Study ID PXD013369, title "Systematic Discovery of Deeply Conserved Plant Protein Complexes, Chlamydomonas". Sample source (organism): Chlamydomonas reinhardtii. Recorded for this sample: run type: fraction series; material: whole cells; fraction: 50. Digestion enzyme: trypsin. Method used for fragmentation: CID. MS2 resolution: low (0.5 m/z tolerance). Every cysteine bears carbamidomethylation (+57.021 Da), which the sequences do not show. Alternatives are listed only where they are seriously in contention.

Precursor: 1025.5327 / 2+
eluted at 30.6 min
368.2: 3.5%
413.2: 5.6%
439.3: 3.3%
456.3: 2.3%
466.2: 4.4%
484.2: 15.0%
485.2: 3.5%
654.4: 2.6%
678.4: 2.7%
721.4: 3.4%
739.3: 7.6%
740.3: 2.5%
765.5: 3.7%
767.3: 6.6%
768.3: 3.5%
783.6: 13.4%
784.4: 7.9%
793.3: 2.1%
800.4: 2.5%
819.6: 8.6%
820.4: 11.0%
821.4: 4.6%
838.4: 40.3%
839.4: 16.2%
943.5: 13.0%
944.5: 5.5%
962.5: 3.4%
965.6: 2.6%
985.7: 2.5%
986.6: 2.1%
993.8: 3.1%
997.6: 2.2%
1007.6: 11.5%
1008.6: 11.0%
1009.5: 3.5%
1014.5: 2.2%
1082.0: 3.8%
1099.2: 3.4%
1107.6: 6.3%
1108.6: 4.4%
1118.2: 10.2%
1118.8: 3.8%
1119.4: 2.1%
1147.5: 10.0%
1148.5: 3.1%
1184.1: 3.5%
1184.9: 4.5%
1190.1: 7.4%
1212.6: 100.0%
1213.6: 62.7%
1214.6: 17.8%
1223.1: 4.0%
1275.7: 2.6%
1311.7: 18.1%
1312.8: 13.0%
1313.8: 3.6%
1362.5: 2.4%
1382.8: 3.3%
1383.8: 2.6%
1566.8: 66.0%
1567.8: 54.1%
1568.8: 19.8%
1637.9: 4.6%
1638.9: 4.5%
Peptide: GAAAAAAPSAVPTAPASASATGGPK - 0.90
Modifications: none; Theoretical neutral mass: 2049.0491 Da; Cleavages seen: 8 of 24; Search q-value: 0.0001; Protein: Uncharacterized protein (CHLRE_16g675400v5, A0A2K3CVF7); Position in protein: 615-639; Observed mass: 2049.051 Da
Peak identities:
m/z 943.5: y11
m/z 1014.5: y12
m/z 1212.6: y14
m/z 1311.7: y15
m/z 1382.8: y16
m/z 1566.8: y18
m/z 1637.9: y19
m/z 819.6: y19(2+)
m/z 413.2: b6
m/z 484.2: b7
m/z 739.3: b10
m/z 838.4: b11
m/z 1107.6: b14
m/z 1275.7: b16
m/z 466.2: b7-H2O
m/z 721.4: b10-H2O
m/z 820.4: b11-H2O
m/z 456.3: a7
m/z 485.2: b7 13C
m/z 740.3: b10 13C
m/z 821.4: b11-H2O 13C
m/z 839.4: b11 13C
m/z 944.5: y11 13C
m/z 1108.6: b14 13C
m/z 1213.6: y14 13C
m/z 1312.8: y15 13C
m/z 1383.8: y16 13C
m/z 1567.8: y18 13C
m/z 1638.9: y19 13C